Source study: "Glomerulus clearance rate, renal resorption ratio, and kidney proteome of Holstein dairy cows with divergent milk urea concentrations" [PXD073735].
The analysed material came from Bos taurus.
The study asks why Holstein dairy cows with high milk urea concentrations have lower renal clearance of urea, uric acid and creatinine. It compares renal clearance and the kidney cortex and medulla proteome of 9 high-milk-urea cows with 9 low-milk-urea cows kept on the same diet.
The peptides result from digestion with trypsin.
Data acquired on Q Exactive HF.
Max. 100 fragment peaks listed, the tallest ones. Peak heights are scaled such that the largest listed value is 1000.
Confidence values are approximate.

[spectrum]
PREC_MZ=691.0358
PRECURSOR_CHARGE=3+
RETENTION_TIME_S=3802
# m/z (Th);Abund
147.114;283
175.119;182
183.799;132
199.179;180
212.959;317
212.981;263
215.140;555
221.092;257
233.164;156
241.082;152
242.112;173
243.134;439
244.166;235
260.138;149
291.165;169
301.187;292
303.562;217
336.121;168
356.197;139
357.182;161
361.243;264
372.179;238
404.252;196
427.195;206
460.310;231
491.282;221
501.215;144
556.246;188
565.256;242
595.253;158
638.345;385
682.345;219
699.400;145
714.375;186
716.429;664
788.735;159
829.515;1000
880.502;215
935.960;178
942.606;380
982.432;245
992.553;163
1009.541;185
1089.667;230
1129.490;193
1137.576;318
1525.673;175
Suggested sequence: GPSGQGQGQGQFLIQQVTLK
P(correct): 0.90
Modifications: none; Molecular formula: C90H147N27O29; Theoretical neutral mass: 2070.0858 Da; Backbone bonds with an ion: 9 of 19; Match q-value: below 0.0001; Protein: Mannosyl-oligosaccharide glucosidase (MOGS, A0A3Q1M9D9); Measured neutral mass: 2070.086 Da
Annotated peaks: 147.114 (y1 +K), 361.243 (y3 +TL), 460.310 (y4 +V), 716.429 (y6 +QQ), 829.515 (y7 +I), 942.606 (y8 +L), 1089.667 (y9 +F), 242.112 (b3 +GPS), 427.195 (b5 +GQ), 982.432 (b11), 1129.490 (b12 +F), 699.400 (y6-NH3), 595.253 (b7-NH3)